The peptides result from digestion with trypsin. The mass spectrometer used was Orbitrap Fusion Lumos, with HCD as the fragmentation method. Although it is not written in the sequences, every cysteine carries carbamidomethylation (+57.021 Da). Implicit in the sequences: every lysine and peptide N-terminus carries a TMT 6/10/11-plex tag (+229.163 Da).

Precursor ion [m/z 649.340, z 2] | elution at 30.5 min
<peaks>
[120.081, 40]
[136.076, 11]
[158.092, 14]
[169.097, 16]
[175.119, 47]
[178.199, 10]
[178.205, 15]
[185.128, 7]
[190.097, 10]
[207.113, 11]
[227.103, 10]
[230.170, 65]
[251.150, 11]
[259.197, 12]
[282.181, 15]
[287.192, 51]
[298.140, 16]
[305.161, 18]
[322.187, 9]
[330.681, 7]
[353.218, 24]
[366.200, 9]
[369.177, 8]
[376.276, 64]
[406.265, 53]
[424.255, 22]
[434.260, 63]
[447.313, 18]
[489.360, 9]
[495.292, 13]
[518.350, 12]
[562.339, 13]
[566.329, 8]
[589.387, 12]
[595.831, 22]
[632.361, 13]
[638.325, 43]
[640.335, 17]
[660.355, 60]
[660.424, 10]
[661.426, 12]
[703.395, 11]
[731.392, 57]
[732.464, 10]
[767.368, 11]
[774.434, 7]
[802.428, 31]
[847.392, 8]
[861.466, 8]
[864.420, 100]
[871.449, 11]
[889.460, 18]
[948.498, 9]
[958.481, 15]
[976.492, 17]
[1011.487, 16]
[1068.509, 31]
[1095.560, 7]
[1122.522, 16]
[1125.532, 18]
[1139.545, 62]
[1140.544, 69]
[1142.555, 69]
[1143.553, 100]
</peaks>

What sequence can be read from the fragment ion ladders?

The uncharged mass of the precursor at m/z 649.340 (2+) is 1296.665 Da.

y-ion series, C-terminus onward, starting at 19.018 (water plus a proton):
y1 175.119: +156.101 = R
y2 322.187: +147.068 = F
y? 638.325: +316.138 = possibly C(+57.02) + R (order not shown)
y? 767.368: +129.043 = E
y? 864.420: +97.052 = P
y? 1011.487: +147.067 = F
Interval from the last y ion to the full peptide (MH+): 286.19 = G with the terminal +229.16

b series from the N-terminal end, starting value H+ (1.007):
b1 287.192: +286.185 = G with the terminal +229.16
b2 434.260: +147.068 = F
b4 660.355: +226.095 = possibly E + P (order not shown)
b5 731.392: +71.037 = A
b6 802.428: +71.036 = A
b7 889.460: +87.032 = S
b8 976.492: +87.032 = S
Remainder from the last b ion to MH+ minus water: 303.17 = possibly F + R (order not shown)

Matched to GFPEAASSFR, 1296.667 Da calc.

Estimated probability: 0.99
Matched peaks:
864.420  y8+
230.170  tag ion
434.260  b2+
660.355  b4+
731.392  b5+
406.265  a2+
287.192  b1+
175.119  y1+
638.325  y6+
120.081  imm F
802.428  b6+
889.460  b7+
305.161  y2-NH3+
640.335  precursor-H2O++
976.492  b8+
1011.487  y9+
298.140  int PEA
958.481  b8-H2O+
158.092  y1-NH3+
632.361  a4+
259.197  a1+
767.368  y7+
871.449  b7-H2O+
703.395  a5+
227.103  int PE
948.498  a8+
322.187  y2+
861.466  a7+
369.177  int PEAA
847.392  y8-NH3+
774.434  a6+